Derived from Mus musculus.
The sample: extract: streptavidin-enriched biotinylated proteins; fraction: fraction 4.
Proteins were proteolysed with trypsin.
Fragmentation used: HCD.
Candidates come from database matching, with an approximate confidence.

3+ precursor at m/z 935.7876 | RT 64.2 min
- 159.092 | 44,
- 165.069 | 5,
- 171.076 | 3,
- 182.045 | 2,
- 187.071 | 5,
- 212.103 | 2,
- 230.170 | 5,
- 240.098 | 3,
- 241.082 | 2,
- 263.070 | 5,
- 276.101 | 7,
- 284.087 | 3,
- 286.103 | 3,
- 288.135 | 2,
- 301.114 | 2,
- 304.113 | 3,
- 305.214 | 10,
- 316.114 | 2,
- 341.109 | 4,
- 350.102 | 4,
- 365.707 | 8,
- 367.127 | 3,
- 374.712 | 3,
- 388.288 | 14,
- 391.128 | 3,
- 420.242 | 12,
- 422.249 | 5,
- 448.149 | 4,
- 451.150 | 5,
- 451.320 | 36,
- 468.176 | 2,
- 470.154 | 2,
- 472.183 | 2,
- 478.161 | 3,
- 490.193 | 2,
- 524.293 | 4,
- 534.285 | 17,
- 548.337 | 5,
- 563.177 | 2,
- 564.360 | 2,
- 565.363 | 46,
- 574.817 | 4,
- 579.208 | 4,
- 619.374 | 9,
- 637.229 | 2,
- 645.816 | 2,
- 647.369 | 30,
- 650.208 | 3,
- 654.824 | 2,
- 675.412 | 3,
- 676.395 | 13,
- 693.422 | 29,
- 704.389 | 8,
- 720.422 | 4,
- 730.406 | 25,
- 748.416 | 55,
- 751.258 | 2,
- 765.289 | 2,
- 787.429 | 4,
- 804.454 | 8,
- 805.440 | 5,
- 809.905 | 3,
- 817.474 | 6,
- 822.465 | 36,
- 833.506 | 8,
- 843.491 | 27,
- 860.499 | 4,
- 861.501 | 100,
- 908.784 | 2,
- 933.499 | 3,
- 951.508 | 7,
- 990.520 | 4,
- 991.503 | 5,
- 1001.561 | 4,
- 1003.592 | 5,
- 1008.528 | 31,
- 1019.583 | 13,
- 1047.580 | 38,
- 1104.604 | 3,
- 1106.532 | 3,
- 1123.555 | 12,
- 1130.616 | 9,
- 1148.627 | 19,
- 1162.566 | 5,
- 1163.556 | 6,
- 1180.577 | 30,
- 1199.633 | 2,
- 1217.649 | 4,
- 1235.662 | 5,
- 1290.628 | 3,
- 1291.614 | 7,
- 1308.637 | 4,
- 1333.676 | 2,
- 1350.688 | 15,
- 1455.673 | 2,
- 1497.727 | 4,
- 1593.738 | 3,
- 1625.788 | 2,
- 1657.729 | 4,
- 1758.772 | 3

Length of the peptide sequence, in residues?
19 residues long.

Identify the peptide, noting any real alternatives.
1. [+304.2071]-DNLTLWTSDM[+15.9949]QGDGEEQNK[+304.2071]: secure, 99%

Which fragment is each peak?
imm(W)	159.092
internal GE	187.071
internal DM[+15.9949]	263.070
internal M[+15.9949]Q	276.101
internal TSD-H2O	286.103
internal WT	288.135
internal QGD	301.114
internal TSD	304.113
intact tag	305.214
internal GEE	316.114
internal SDM[+15.9949]	350.102
internal DM[+15.9949]Q	391.128
b1	420.242
internal DM[+15.9949]QG	448.149
internal TSDM[+15.9949]	451.150
y1	451.320
internal SDM[+15.9949]Q	478.161
internal WTSD	490.193
b2	534.285
y2-NH3	548.337
y2	565.363
a3	619.374
y9-H2O 2+	645.816
b3	647.369
y9 2+	654.824
y3-H2O	675.412
y3-NH3	676.395
y3	693.422
a4	720.422
b4-H2O	730.406
b4	748.416
y4-H2O	804.454
y4-NH3	805.440
y4	822.465
a5	833.506
b5-H2O	843.491
b5	861.501
y5-H2O	933.499
y5	951.508
y6-H2O	990.520
y6-NH3	991.503
y6	1008.528
a6	1019.583
b6	1047.580
y7-NH3	1106.532
y7	1123.555
b7-H2O	1130.616
b7	1148.627
y8-H2O	1162.566
y8-NH3	1163.556
y8	1180.577
b8-H2O	1217.649
b8	1235.662
y9-H2O	1290.628
y9-NH3	1291.614
y9	1308.637
b9	1350.688
y10	1455.673
b10	1497.727
y12-CH4SO	1593.738
b11	1625.788
y12	1657.729
y13	1758.772